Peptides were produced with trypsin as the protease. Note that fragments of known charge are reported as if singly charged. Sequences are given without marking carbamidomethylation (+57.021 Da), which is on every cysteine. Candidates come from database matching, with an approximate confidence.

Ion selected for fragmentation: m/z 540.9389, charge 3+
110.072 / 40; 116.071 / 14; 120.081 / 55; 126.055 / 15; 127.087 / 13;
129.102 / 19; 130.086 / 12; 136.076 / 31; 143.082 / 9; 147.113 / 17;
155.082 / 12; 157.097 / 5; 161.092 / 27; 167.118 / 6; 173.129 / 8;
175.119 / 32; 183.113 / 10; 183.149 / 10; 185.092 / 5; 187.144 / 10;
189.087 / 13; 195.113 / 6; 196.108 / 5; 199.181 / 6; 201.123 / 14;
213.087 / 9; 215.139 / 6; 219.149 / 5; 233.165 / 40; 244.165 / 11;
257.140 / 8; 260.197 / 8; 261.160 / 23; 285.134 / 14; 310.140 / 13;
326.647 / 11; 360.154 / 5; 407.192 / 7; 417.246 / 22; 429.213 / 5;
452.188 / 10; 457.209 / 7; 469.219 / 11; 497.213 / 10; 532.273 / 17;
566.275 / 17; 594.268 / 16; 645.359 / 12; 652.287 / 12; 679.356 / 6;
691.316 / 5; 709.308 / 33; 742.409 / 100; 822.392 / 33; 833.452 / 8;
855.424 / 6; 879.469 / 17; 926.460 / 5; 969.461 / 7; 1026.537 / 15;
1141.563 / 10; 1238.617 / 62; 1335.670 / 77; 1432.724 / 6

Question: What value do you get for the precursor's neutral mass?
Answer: It is 1619.795 Da, since (m/z − 1.00728) × 3 gives that value.

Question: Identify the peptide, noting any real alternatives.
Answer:
1. TSPPPDFHPLDLER, near certain, 99%

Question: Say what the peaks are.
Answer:
175.119,y1+
417.246,y3+
532.273,y4+
645.359,y5+
742.409,y6+
879.469,y7+
1026.537,y8+
1141.563,y9+
1238.617,y10+
1335.670,y11+
1432.724,y12+
189.087,b2+
161.092,a2+
157.097,internal SP-CO
167.118,internal PP-CO
185.092,internal SP
195.113,internal PP
213.087,internal PD
257.140,internal FH-CO
285.134,internal FH
310.140,internal PPD
360.154,internal PDF
407.192,internal PPPD
457.209,internal PPDF
497.213,internal PDFH
594.268,internal PPDFH
691.316,internal PPPDFH
110.072,immonium H
120.081,immonium F